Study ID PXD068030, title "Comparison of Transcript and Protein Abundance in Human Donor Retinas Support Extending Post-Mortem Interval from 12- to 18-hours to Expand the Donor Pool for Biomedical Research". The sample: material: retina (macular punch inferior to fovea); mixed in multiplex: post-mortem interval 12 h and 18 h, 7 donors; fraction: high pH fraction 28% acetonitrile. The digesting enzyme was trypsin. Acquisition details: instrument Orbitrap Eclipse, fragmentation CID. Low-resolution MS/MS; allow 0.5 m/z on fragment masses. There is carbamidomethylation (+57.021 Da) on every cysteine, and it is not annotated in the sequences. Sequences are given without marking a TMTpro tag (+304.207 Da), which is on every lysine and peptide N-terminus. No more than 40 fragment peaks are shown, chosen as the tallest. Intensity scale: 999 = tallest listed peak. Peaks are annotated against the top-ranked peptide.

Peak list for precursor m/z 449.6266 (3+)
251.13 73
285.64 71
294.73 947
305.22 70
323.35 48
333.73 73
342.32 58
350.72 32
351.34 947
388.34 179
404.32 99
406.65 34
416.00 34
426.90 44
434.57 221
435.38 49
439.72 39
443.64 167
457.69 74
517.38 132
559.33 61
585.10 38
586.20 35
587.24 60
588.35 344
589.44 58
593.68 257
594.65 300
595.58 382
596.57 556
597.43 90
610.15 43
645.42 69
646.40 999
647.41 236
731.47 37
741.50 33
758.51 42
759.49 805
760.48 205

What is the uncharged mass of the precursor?
(m/z − 1.00728) × 3 = 1345.858 Da.

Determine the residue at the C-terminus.
Lysine, K.

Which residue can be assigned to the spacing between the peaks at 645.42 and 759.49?
The two peaks differ by 114.07; this matches asparagine (N), residue mass 114.04.

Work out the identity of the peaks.
645.42 → y3 +PPK
323.35 → y3++
759.49 → y4 +N
416.00 → y5++ +A
404.32 → b1 +V
517.38 → b2 +I
588.35 → b3 +A
294.73 → b3++
443.64 → precursor-H2O+++
589.44 → b3 iso1
760.48 → y4 iso1

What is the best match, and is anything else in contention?
VIANPPK
Probability: 90%

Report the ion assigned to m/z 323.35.
m/z 323.35 represents y3++, namely the last 3 residues (PPK), charge 2+.

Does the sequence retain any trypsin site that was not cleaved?
No.